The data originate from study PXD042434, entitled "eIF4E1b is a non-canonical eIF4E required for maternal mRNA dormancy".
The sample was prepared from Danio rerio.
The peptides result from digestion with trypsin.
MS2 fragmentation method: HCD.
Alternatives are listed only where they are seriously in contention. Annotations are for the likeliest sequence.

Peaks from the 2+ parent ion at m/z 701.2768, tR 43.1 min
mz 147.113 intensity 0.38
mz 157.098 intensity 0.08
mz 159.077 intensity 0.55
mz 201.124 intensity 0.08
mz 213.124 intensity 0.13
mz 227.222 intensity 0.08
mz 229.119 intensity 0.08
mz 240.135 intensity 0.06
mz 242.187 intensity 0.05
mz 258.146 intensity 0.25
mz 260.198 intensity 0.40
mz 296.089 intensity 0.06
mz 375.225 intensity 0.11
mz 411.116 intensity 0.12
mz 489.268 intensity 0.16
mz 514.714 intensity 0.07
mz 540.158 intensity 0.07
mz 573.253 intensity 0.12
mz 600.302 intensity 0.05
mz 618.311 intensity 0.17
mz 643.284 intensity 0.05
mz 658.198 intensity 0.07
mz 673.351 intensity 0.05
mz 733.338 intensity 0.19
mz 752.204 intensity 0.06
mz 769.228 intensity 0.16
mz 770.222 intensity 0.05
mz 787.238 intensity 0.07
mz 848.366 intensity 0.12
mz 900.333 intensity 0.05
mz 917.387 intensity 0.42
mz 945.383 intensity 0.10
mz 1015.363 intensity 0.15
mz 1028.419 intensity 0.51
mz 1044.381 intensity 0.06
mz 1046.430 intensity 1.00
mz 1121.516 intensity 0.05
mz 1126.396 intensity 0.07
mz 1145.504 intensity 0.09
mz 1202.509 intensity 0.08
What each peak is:
147.113 → y1 +K
260.198 → y2 +L
375.225 → y3 +D
489.268 → y4 +N
618.311 → y5 +E
733.338 → y6 +D
848.366 → y7 +D
1015.363 → y8 +S[Phospho]
159.077 → b2 +TG
258.146 → b3 +V
242.187 → y2-H2O
600.302 → y5-H2O
917.387 → y8-H3PO4
1046.430 → y9-H3PO4
1126.396 → y9-H2O
1145.504 → y10-H3PO4
573.253 → y10-H3PO4++
240.135 → b3-H2O
1044.381 → b10-H3PO4
157.098 → GV internal
201.124 → VE-CO internal
229.119 → VE internal
Best match: TGVES[Phospho]DDENDLK
Confidence in the match: 99%
PTMs: phosphorylation on S5
Molecular formula: C52H85N14O29P
Mass error: +3.3 ppm
Matched intensity: 72%
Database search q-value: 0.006
Observed mass: 1400.539 Da